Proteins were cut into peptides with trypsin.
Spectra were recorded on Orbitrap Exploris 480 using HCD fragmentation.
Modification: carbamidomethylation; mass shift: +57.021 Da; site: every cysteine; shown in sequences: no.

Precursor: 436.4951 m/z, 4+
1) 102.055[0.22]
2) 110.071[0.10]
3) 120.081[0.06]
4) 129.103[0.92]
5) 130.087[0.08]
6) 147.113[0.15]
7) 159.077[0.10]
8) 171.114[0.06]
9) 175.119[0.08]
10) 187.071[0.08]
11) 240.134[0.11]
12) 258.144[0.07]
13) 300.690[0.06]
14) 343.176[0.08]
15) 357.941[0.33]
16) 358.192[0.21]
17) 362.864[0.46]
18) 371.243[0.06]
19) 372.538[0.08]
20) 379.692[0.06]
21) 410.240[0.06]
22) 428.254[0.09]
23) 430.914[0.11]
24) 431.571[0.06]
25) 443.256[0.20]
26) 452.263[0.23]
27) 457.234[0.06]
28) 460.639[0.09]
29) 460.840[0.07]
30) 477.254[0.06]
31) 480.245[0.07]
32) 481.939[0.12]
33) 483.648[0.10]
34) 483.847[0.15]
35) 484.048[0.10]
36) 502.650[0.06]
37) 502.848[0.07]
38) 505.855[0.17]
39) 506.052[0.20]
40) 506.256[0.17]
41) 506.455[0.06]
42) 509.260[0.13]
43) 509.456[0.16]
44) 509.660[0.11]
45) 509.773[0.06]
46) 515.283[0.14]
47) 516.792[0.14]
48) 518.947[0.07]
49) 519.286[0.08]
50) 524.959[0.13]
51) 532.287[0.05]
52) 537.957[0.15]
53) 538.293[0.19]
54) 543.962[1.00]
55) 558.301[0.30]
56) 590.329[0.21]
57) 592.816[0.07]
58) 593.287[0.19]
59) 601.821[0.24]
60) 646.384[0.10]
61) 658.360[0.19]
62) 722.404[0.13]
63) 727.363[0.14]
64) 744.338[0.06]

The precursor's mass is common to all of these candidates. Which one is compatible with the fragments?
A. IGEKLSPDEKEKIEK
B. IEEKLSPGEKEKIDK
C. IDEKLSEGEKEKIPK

A
b and y ions with a match: 14 for A, 2 for B and 2 for C.

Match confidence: very strong
Assignments:
- 102.055: imm. E
- 129.103: y1-H2O
- 130.087: y1-NH3
- 147.113: y1
- 171.114: b2
- 258.144: y2-H2O
- 372.538: y9(3+)
- 410.240: b4-H2O
- 428.254: b4
- 443.256: y7-H2O(2+)
- 452.263: y7(2+)
- 481.939: y12(3+)
- 509.773: y8(2+)
- 515.283: EKEK internal
- 524.959: y13(3+)
- 543.962: y14(3+)
- 558.301: y9(2+)
- 592.816: y10-H2O(2+)
- 601.821: y10(2+)
- 646.384: y5
- 658.360: y11(2+)
- 722.404: y12(2+)
- 727.363: PDEKEK internal